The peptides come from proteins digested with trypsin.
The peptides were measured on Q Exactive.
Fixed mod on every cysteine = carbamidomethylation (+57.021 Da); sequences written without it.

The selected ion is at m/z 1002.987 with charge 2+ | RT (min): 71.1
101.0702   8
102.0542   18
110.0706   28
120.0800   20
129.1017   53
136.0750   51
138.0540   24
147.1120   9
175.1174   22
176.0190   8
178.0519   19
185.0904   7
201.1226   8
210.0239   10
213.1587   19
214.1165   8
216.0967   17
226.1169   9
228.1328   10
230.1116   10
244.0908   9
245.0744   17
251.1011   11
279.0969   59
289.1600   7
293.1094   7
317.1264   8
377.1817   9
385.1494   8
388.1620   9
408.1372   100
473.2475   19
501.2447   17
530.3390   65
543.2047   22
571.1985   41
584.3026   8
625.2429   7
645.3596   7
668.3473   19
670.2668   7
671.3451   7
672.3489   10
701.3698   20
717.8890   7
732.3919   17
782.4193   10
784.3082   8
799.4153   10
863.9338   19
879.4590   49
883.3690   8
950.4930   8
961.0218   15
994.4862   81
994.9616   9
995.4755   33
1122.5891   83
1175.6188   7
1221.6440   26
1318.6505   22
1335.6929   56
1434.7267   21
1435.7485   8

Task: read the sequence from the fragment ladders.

The precursor's neutral mass is 2003.959 Da, given m/z 1002.987 and charge 2+.

y ions, from the C-terminus, starting at water plus a proton (19.018):
y1 175.1174: +156.0996 = R
y2 289.1600: +114.0426 = N
y4 530.3390: +241.1790 = maybe K + L/I; order not shown
y5 645.3596: +115.0206 = D
y6 732.3919: +87.0323 = S
y7 879.4590: +147.0671 = F
y8 994.4862: +115.0272 = D
y9 1122.5891: +128.1029 = K
y10 1221.6440: +99.0549 = V
y11 1335.6929: +114.0489 = N
Gap between the last y ion and the whole peptide (MH+): 669.27 = a gap, left open

b series (read from the N-terminus; start 1.007, a proton):
b2 279.0969: +278.0896 = maybe D + Y, or F + M, or M + M(+15.99); order not shown
b3 408.1372: +129.0403 = E
b4 571.1985: +163.0613 = Y
b5 670.2668: +99.0683 = V
b6 784.3082: +114.0414 = N
b7 883.3690: +99.0608 = V

These steps get as far as (278.0896 Da)EYVNVKDFSD(241.1790 Da)NR, leaving the gaps open.

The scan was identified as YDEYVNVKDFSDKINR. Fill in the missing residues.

YD accounts for the 278.0896 gap (calc. 278.090).
KI accounts for the 241.1790 gap (calc. 241.179).
Calculated mass 2003.959 Da; observed 2003.959 Da.

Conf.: almost certain
Assignments:
| m/z | ion |
|---|---|
| 175.1174 | y1 |
| 289.1600 | y2 |
| 530.3390 | y4 |
| 645.3596 | y5 |
| 732.3919 | y6 |
| 879.4590 | y7 |
| 994.4862 | y8 |
| 1122.5891 | y9 |
| 1221.6440 | y10 |
| 1335.6929 | y11 |
| 668.3473 | y11^2 |
| 717.8890 | y12^2 |
| 799.4153 | y13^2 |
| 863.9338 | y14^2 |
| 279.0969 | b2 |
| 408.1372 | b3 |
| 571.1985 | b4 |
| 670.2668 | b5 |
| 784.3082 | b6 |
| 883.3690 | b7 |
| 1318.6505 | y11-17 |
| 251.1011 | a2 |
| 543.2047 | a4 |
| 214.1165 | internal VN |
| 228.1328 | internal IN |
| 245.0744 | internal DE |
| 293.1094 | internal EY |
| 377.1817 | internal YVN |
| 102.0542 | imm. E |
| 120.0800 | imm. F |
| 136.0750 | imm. Y |